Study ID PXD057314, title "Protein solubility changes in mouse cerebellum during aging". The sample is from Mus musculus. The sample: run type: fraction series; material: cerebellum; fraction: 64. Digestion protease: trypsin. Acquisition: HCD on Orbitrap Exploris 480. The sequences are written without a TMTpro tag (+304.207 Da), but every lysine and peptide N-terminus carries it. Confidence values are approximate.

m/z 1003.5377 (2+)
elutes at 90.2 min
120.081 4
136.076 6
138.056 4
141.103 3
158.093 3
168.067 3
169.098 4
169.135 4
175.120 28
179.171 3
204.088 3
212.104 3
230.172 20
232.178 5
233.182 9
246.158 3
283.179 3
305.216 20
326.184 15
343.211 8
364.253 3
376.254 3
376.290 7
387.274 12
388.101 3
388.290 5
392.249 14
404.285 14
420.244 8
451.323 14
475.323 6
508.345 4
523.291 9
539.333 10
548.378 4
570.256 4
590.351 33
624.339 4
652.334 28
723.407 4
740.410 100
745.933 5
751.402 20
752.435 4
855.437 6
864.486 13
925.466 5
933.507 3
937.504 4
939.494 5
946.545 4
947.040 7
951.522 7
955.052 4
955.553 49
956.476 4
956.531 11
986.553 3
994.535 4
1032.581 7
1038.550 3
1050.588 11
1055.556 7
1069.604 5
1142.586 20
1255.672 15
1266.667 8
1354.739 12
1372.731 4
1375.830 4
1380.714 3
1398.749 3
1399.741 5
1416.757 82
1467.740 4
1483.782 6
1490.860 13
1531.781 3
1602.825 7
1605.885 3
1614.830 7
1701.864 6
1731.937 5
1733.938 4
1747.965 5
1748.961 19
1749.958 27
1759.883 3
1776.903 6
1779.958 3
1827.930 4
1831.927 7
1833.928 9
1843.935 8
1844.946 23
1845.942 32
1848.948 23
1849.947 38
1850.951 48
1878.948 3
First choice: SMEVLSVTDGGSPVPAR (0.99)
Mods: only the fixed ones; Chemical formula: C79[13C]7H145N21[15N]2O29S; Calculated mass: 2005.0475 Da; Protein: Serine/threonine-protein kinase BRSK2 (Brsk2, Q69Z98); Protein positions: 383-399; Taxon: Mus musculus
Annotation:
- y1-NH3, 158.093
- y1, 175.120
- y2, 246.158
- tag ion, 305.216
- y3-NH3, 326.184
- y3, 343.211
- a1, 364.253
- b1, 392.249
- b2, 523.291
- y5, 539.333
- a3, 624.339
- b3, 652.334
- a4, 723.407
- y8, 740.410
- b4, 751.402
- y9, 855.437
- b5, 864.486
- b6-H2O, 933.507
- b6, 951.522
- precursor-H2O++, 994.535
- b7-H2O, 1032.581
- b7, 1050.588
- y11, 1055.556
- y12, 1142.586
- y13, 1255.672
- b9, 1266.667
- y14, 1354.739
- b11, 1380.714
- b12, 1467.740
- y15, 1483.782
- y16, 1614.830
Looks chimeric with: VADPSYLPTQQDVLR [z=2] - y3 387.274, b2 475.323, b3 590.351, b6 937.504, y9 1069.604, y12 1416.757, y13 1531.781, y14 1602.825